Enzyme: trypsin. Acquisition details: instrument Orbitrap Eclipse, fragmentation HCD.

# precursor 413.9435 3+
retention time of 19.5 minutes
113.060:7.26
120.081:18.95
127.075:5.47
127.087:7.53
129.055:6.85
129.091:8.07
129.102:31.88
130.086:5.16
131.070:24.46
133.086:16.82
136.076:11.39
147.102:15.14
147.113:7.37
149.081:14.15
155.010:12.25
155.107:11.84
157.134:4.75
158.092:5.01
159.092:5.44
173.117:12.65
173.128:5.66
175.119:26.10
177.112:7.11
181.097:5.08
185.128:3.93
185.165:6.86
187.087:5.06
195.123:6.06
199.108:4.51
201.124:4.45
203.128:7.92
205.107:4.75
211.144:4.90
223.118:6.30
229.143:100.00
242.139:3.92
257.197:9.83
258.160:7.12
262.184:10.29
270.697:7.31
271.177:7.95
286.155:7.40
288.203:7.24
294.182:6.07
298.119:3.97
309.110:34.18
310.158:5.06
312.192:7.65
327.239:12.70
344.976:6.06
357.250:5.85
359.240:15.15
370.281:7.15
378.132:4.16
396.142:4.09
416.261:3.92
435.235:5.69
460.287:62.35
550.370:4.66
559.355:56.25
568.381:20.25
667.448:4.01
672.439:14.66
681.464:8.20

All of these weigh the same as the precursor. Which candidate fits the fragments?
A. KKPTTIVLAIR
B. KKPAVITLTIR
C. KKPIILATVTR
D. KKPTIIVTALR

D, sequence KKPTIIVTALR. Matched b and y ions stand at 5 for A, 4 for B, 3 for C and 10 for D.

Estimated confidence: near certain, 99%
Ions assigned: y4 (460.287), y5 (559.355), b2++ (129.102), y1 (175.119), b5 (568.381), y3 (359.240), y6 (672.439), b2 (257.197), b6 (681.464), y2-NH3 (271.177), int PTI (312.192), y2 (288.203), int PTI-H2O (294.182), y1-NH3 (158.092), b5-H2O (550.370)